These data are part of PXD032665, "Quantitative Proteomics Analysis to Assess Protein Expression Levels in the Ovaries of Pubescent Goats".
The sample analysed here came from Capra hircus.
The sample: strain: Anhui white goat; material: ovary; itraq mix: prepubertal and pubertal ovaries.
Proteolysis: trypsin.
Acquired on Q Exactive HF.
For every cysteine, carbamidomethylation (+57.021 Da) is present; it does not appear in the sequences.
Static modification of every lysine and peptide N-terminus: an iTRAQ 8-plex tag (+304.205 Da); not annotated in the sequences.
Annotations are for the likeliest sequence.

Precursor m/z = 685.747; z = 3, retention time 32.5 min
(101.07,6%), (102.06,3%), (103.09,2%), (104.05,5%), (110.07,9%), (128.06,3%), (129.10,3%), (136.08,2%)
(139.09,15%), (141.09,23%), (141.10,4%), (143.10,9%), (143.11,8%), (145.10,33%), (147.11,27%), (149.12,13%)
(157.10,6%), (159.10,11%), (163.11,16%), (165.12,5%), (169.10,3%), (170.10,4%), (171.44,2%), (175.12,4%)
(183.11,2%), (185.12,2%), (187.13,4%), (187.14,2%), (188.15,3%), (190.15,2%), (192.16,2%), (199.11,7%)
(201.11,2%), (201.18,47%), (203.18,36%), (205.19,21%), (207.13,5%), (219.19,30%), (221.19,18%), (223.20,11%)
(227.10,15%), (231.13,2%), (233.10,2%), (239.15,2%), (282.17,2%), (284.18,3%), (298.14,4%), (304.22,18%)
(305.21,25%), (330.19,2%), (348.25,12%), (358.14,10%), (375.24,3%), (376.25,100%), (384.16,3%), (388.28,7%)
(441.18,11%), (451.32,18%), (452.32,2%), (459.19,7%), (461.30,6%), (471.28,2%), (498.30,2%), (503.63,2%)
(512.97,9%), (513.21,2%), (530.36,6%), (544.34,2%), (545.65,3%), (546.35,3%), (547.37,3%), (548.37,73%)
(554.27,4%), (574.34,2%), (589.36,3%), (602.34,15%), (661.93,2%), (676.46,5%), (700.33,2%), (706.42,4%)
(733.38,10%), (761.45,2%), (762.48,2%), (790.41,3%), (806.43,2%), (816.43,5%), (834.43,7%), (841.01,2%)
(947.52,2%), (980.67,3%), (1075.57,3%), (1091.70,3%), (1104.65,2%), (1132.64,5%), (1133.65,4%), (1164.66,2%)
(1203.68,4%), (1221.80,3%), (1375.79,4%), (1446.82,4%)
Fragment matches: 451.32 -> y1 +K; 548.37 -> y2 +P; 980.67 -> y3 +K; 1221.80 -> y5 +IQ; 661.93 -> y6^2 +T; 376.25 -> b1 +A; 602.34 -> b3 +PE; 733.38 -> b4 +M; 834.43 -> b5 +T; 947.52 -> b6 +I; 1075.57 -> b7 +Q; 530.36 -> y2-H2O; 1091.70 -> y4-NH3; 546.35 -> y4-NH3^2; 816.43 -> b5-H2O; 348.25 -> a1; 574.34 -> a3; 806.43 -> a5; 358.14 -> PEM internal; 101.07 -> immonium Q; 102.06 -> immonium E; 104.05 -> immonium M; 305.21 -> intact tag
Call: APEMTIQKPK - 99%
Modifications: only the fixed ones | Share of listed intensity explained: 36% | Backbone bonds with an ion: 8 of 9 | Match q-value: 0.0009 | Protein match: AHNAK nucleoprotein (AHNAK, A0A452EQJ4) | Residues: 431-440 | Precursor neutral mass: 2054.219 Da